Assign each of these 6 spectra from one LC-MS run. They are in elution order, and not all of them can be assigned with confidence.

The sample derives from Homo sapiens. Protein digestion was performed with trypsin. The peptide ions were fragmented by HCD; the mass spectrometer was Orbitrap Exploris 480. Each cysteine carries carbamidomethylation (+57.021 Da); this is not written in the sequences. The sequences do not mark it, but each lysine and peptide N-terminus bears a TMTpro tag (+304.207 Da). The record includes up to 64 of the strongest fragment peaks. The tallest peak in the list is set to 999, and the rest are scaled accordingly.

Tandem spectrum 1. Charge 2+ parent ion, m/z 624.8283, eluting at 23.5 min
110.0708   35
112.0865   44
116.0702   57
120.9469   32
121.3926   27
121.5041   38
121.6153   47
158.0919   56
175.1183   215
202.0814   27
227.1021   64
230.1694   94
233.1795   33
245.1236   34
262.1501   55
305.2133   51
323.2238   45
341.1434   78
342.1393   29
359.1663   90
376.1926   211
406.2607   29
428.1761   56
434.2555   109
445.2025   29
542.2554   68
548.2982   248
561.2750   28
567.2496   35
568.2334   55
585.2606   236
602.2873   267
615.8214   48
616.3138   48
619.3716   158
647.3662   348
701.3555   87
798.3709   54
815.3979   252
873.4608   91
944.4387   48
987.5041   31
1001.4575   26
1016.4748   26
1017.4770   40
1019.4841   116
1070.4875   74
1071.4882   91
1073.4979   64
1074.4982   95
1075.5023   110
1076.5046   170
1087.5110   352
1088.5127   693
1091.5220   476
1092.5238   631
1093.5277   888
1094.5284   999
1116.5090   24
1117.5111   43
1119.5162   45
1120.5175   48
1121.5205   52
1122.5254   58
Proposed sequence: ENVPENSR
Conf.: firm
Modified residues: only the fixed ones
Calculated monoisotopic mass: 1247.6431 Da
Source protein: Adapter SH3BGRL (SH3BGRL, O75368)
Peak annotations:
| m/z | ion |
|---|---|
| 112.0865 | immonium R-NH3 |
| 158.0919 | y1-NH3 |
| 175.1183 | y1 |
| 245.1236 | y2-NH3 |
| 262.1501 | y2 |
| 305.2133 | whole tag |
| 341.1434 | int PEN |
| 359.1663 | y3-NH3 |
| 376.1926 | y3 |
| 406.2607 | a1 |
| 428.1761 | int PENS |
| 434.2555 | b1 |
| 548.2982 | b2 |
| 585.2606 | y5-NH3 |
| 602.2873 | y5 |
| 615.8214 | precursor-H2O++ |
| 616.3138 | precursor-NH3++ |
| 619.3716 | a3 |
| 647.3662 | b3 |
| 701.3555 | y6 |
| 798.3709 | y7-NH3 |
| 815.3979 | y7 |
| 873.4608 | b5 |
| 987.5041 | b6 |

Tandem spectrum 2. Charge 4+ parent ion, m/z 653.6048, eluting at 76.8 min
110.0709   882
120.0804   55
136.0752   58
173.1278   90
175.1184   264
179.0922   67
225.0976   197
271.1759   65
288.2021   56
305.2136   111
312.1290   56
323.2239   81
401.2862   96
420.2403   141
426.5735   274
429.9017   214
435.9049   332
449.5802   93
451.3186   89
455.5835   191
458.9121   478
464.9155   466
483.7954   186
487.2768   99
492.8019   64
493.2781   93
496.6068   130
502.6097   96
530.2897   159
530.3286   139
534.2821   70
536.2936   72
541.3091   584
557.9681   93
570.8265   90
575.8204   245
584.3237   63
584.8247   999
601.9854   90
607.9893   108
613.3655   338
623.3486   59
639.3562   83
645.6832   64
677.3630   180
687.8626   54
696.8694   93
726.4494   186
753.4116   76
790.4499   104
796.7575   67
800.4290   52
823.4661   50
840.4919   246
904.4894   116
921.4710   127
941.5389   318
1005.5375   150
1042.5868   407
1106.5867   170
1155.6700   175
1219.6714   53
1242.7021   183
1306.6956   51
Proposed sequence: N[Deamidated]NKDSHSLTTNIM[Oxidation]EILR
Conf.: good
Other contenders: NN[Deamidated]KDSHSLTTNIM[Oxidation]EILR - speculative
Modified residues: deamidation on N1 and oxidation on M13
Calculated monoisotopic mass: 2610.3932 Da
Source protein: Fibrinogen alpha chain (FGA, P02671)
Peak annotations for the leading candidate:
| m/z | ion |
|---|---|
| 110.0709 | immonium H |
| 175.1184 | y1 |
| 225.0976 | int SH |
| 271.1759 | y2-NH3 |
| 288.2021 | y2 |
| 305.2136 | whole tag |
| 312.1290 | int SHS |
| 401.2862 | y3 |
| 420.2403 | b1 |
| 435.9049 | b6+++ |
| 464.9155 | b7+++ |
| 483.7954 | b3++ |
| 502.6097 | b8+++ |
| 530.3286 | y4 |
| 534.2821 | b2 |
| 536.2936 | b9+++ |
| 541.3091 | b4++ |
| 575.8204 | b5-H2O++ |
| 584.8247 | b5++ |
| 607.9893 | b11+++ |
| 613.3655 | y5-CH4SO |
| 645.6832 | b12+++ |
| 677.3630 | y5 |
| 687.8626 | b7-H2O++ |
| 696.8694 | b7++ |
| 726.4494 | y6-CH4SO |
| 753.4116 | b8++ |
| 790.4499 | y6 |
| 840.4919 | y7-CH4SO |
| 904.4894 | y7 |
| 941.5389 | y8-CH4SO |
| 1005.5375 | y8 |
| 1042.5868 | y9-CH4SO |
| 1106.5867 | y9 |
| 1155.6700 | y10-CH4SO |
| 1219.6714 | y10 |
| 1242.7021 | y11-CH4SO |
| 1306.6956 | y11 |

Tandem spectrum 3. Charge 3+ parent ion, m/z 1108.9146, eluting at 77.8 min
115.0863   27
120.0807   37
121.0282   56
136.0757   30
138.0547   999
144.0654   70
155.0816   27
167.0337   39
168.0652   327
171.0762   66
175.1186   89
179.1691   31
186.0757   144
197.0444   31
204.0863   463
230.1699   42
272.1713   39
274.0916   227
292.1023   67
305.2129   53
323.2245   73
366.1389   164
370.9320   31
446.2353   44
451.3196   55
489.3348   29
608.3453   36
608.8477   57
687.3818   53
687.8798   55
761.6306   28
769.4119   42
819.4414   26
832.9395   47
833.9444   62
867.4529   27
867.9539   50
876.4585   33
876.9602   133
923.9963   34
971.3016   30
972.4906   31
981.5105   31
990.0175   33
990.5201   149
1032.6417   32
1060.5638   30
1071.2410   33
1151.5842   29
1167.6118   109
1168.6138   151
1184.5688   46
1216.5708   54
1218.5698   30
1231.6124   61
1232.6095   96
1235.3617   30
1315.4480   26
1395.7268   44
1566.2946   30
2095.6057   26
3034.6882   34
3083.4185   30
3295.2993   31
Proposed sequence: EKFSDASYQSINIPVTQNM[Oxidation]VPSSR isolated at M+2
Conf.: fair
Other contenders: EKFSDASYQSINIP[Oxidation]VTQNMVPSSR isolated at M+2 - speculative
Source protein: Complement C5 (C5, P01031)
Peak annotations for the leading candidate:
| m/z | ion |
|---|---|
| 120.0807 | immonium F |
| 136.0757 | immonium Y |
| 175.1186 | y1 |
| 305.2129 | whole tag |
| 446.2353 | y4 |
| 608.3453 | b5++ |
| 608.8477 | b5++ isotope |
| 687.3818 | b7++ |
| 687.8798 | b7++ isotope |
| 832.9395 | b9++ |
| 867.4529 | b10-H2O++ |
| 867.9539 | b10-NH3++ |
| 876.4585 | b10++ |
| 876.9602 | b10++ isotope |
| 923.9963 | b11-H2O++ |
| 981.5105 | b12-NH3++ |
| 990.0175 | b12++ |
| 990.5201 | b12++ isotope |
| 1167.6118 | y11-CH4SO |
| 1168.6138 | y11-CH4SO isotope |
| 1231.6124 | y11 |
| 1232.6095 | y11 isotope |
| 1566.2946 | b23-NH3++ |

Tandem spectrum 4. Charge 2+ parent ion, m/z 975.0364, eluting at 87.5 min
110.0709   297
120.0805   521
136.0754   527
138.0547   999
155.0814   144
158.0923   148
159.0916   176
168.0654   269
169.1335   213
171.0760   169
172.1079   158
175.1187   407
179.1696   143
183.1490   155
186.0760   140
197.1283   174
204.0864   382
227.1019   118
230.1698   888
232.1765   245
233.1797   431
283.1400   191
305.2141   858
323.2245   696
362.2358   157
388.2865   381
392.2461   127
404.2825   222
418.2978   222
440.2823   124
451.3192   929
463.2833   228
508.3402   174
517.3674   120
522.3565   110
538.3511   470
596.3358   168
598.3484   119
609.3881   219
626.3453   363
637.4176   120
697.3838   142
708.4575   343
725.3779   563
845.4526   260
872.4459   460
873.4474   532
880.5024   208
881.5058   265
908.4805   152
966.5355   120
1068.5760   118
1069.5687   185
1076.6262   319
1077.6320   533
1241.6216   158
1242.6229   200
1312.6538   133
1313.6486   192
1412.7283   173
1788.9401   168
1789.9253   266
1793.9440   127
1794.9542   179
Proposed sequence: GSFEFPVGDAVSK isolated at M+1
Conf.: firm
Modified residues: only the fixed ones
Calculated monoisotopic mass: 1947.0599 Da
Peak annotations:
| m/z | ion |
|---|---|
| 120.0805 | immonium F |
| 305.2141 | whole tag |
| 362.2358 | b1 |
| 451.3192 | y1 |
| 538.3511 | y2 |
| 596.3358 | b3 |
| 637.4176 | y3 |
| 697.3838 | a4 |
| 708.4575 | y4 |
| 725.3779 | b4 |
| 872.4459 | b5 |
| 873.4474 | b5 isotope |
| 880.5024 | y6 |
| 881.5058 | y6 isotope |
| 1068.5760 | b7 |
| 1076.6262 | y8 |
| 1077.6320 | y8 isotope |

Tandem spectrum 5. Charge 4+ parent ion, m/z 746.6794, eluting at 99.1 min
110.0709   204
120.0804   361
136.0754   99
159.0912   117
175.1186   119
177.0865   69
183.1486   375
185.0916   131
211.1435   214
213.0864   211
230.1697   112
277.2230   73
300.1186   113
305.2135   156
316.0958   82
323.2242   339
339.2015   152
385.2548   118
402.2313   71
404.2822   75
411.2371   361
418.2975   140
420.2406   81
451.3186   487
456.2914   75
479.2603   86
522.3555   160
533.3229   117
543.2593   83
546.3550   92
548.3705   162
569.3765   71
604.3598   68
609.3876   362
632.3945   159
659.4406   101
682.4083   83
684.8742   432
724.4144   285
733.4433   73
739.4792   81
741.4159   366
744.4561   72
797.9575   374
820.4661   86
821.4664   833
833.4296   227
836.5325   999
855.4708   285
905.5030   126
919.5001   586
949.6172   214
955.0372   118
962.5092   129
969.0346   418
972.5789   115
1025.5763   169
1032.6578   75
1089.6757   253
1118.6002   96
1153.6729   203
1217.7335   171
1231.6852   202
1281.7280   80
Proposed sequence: DIVTNN[Deamidated]GVIHLIDQVLIPDSAK
Conf.: good
Other contenders: DIVTN[Deamidated]NGVIHLIDQVLIPDSAK - speculative
Modified residues: deamidation on N6
Calculated monoisotopic mass: 2982.6887 Da
Source protein: Periostin (POSTN, Q15063)
Peak annotations for the leading candidate:
| m/z | ion |
|---|---|
| 110.0709 | immonium H |
| 183.1486 | int IP-CO |
| 185.0916 | int PD-CO |
| 211.1435 | int IP |
| 213.0864 | int PD |
| 300.1186 | int PDS |
| 305.2135 | whole tag |
| 402.2313 | y5-H2O++ |
| 411.2371 | y5++ |
| 420.2406 | b1 |
| 451.3186 | y1 |
| 479.2603 | int HLID |
| 522.3555 | y2 |
| 533.3229 | b2 |
| 609.3876 | y3 |
| 632.3945 | b3 |
| 684.8742 | b10++ |
| 724.4144 | y4 |
| 733.4433 | b4 |
| 741.4159 | b11++ |
| 797.9575 | b12++ |
| 821.4664 | y5 |
| 855.4708 | b13++ |
| 919.5001 | b14++ |
| 962.5092 | b6 |
| 969.0346 | b15++ |
| 1025.5763 | b16++ |
| 1118.6002 | b8 |
| 1231.6852 | b9 |

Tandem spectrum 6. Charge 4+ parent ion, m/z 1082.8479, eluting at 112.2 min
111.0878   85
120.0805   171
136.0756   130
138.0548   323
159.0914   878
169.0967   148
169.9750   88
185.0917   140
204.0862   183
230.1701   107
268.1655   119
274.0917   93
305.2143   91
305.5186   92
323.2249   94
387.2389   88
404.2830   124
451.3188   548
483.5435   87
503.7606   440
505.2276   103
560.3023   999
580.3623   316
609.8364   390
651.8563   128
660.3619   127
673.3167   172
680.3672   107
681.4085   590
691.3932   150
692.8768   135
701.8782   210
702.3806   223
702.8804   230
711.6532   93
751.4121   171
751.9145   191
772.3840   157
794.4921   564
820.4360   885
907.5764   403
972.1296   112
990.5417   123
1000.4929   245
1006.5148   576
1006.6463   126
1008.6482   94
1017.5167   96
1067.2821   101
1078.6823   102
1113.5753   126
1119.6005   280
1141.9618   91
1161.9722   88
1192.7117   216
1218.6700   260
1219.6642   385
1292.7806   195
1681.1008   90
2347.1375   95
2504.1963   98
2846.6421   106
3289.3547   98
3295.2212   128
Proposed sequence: VTGEEWLVTTVGAYLPAVFEEVLDLVDAVILTEK isolated at M+1
Conf.: good
Modified residues: only the fixed ones
Calculated monoisotopic mass: 4326.3788 Da
Source protein: Major vault protein (MVP, Q14764)
Peak annotations:
| m/z | ion |
|---|---|
| 120.0805 | immonium F |
| 136.0756 | immonium Y |
| 159.0914 | immonium W |
| 169.0967 | int PA |
| 268.1655 | int PAV |
| 305.2143 | whole tag |
| 404.2830 | b1 |
| 451.3188 | y1 |
| 505.2276 | int VFEE |
| 580.3623 | y2 |
| 673.3167 | int PAVFEE |
| 681.4085 | y3 |
| 691.3932 | b4 |
| 794.4921 | y4 |
| 820.4360 | b5 |
| 907.5764 | y5 |
| 1006.5148 | b6 |
| 1006.6463 | y6 |
| 1119.6005 | b7 |
| 1192.7117 | y8 |
| 1218.6700 | b8 |
| 1219.6642 | b8 isotope |